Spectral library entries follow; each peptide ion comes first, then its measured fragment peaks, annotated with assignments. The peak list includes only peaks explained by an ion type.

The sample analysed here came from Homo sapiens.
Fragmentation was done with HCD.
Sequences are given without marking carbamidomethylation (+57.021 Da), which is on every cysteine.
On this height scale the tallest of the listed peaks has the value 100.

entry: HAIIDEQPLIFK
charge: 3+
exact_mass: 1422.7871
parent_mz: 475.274
mz: [110.072,120.082,129.103,130.087,147.114,157.135,181.110,183.150,185.131,199.182,209.105,211.146,217.084,227.177,240.099,245.078,258.110,276.173,294.183,304.179,309.207,322.189,324.230,407.270,435.274,471.301,520.351,532.294,550.301,617.406,651.350,661.338,679.346,728.441,807.409]
intensity: [23,19,20,14,25,2,17,24,2,8,85,61,3,3,7,22,2,5,53,41,23,72,33,44,49,4,14,5,80,100,3,3,31,15,13]
annotation: ["immonium H","immonium F","y1-H2O","y1-NH3","y1","int(AI-CO)","a2","int(PL-CO)","int(AI)","int(II-CO)","b2","int(PL)","int(DE-CO)","int(II)","int(EQ-H2O)","int(DE)","int(EQ)","y2-H2O","y2","b3-H2O","y5++","b3","int(PLI)","y3","b4","int(PLIF)","y4","b5-H2O","b5","y5","a6","b6-H2O","b6","y6-NH3","b7"]
Confidence: 99%

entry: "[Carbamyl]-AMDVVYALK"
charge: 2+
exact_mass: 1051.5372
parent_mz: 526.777
mz: [129.102,130.086,136.076,147.113,157.134,171.149,185.128,187.107,199.144,207.112,215.102,219.080,235.107,235.144,242.186,246.090,247.074,260.197,263.139,314.171,331.233,334.175,346.143,348.192,361.117,362.206,433.243,445.209,447.259,460.185,477.233,494.296,559.255,593.365,692.434,807.460,938.500]
intensity: [45,14,15,38,6,5,6,20,6,7,27,7,19,7,8,16,39,47,22,46,51,43,27,8,34,18,10,10,8,14,23,84,5,62,44,100,28]
annotation: ["y1-H2O","y1-NH3","immonium Y","y1","int(AL-CO)","int(VV-CO)","int(AL)","int(DV-CO)","int(VV)","int(YA-CO)","int(DV)","int(MD-CO)","int(YA)","int(VY-CO)","y2-H2O","b2","int(MD)","y2","int(VY)","int(DVV)","y3","int(VYA)","int(MDV)","int(YAL)","b3","int(VVY)","int(VVYA)","int(MDVV)","int(VYAL)","b4","int(DVVY)","y4","b5","y5","y6","y7","y8"]
Confidence: 99%

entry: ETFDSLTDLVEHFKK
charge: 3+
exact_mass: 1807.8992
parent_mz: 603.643
mz: [110.072,120.081,129.103,130.087,147.113,173.129,201.124,203.067,203.103,213.088,231.097,235.108,263.103,275.209,285.135,298.142,316.152,330.167,332.124,350.136,360.157,413.232,422.277,450.770,475.183,508.286,542.274,558.808,562.216,615.351,649.861,658.866,670.367,688.380,707.375,707.875,716.380,780.911,787.448,789.914,900.533,1015.562,1116.609]
intensity: [4,100,13,8,15,13,11,6,12,16,7,8,22,8,4,7,3,8,8,10,5,4,10,7,5,6,3,27,6,13,8,34,4,20,14,15,35,5,21,15,13,17,25]
annotation: ["immonium H","immonium F","y1-H2O","y1-NH3","y1","int(SL-CO)","int(SL)","int(DS)","a2","b2-H2O","b2","int(FD-CO)","int(FD)","y2","int(HF)","int(DSL-H2O)","int(DSL)","int(LTD)","int(FDS-H2O)","int(FDS)","b3-H2O","int(HFK)","y3","y7++","b4-H2O","y8++","int(EHFK)","y9++","b5-H2O","y10++","y11-H2O++","y11++","y5-H2O","y5","y12-H2O++","y12-H2O++ iso1","y12++","y13-H2O++","y6","y13++","y7","y8","y9"]
Confidence: 99%

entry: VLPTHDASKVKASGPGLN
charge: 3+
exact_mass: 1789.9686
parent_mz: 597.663
mz: [110.071,133.060,185.164,199.107,211.143,213.159,246.144,400.216,451.194,457.234,522.232,526.945,527.278,609.263,682.351,690.860,732.881,741.388,741.887,743.405,773.422,780.913,781.401,789.912,829.955,842.473,846.442,1057.586,1111.600,1243.653]
intensity: [6,71,83,5,6,26,6,7,7,4,6,7,9,3,3,18,5,7,8,5,8,13,28,100,10,5,4,6,8,4]
annotation: ["immonium H","y1","a2","int(PT)","int(LP)","b2","y2","y4","int(PTHD)","y5","int(PTHDA)","y16+++","y16+++ iso1","int(PTHDAS)","y14-NH3++","y14++","y15-NH3++","y15++","y15++ iso1","y8","b16++","y16-H2O++","y16-NH3++","y16++","b17++","y9","y17++","y11","y12-NH3","y13"]
Confidence: 99%